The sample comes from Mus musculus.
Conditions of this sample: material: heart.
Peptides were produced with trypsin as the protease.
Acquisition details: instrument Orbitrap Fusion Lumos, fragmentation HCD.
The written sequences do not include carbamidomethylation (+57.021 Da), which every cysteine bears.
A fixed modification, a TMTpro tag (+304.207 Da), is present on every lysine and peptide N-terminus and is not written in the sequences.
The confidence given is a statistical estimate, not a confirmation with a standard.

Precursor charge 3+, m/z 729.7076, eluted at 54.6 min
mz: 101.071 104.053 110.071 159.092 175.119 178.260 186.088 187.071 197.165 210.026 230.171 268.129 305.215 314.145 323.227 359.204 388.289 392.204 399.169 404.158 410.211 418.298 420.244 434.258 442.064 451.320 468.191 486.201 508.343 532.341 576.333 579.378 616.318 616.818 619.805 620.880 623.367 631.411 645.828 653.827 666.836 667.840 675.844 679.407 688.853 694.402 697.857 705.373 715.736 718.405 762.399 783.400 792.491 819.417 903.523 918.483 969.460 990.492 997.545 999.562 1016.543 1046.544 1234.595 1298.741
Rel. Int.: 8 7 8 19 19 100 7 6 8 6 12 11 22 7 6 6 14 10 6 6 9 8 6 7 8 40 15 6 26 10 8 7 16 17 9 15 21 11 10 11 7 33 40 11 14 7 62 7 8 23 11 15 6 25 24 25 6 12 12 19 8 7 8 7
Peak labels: y1 +K (451.320), y2 +G (508.343), y3 +N[Deamidated] (623.367), y4 +C (783.400), y4++ (392.204), y6 +GE (969.460), b1 +I (418.298), b2 +N (532.341), b3 +V (631.411), b6 +SGQ (903.523), immonium Q (101.071), immonium W (159.092), whole tag (305.215)
Peptide candidates:
1. INVSGQWEGECN[Deamidated]GK [99%]
Calculated monoisotopic mass: 2186.0923 Da; Species: Mus musculus; Order taken from the database: S4-Q6, W7-E8, G9-E10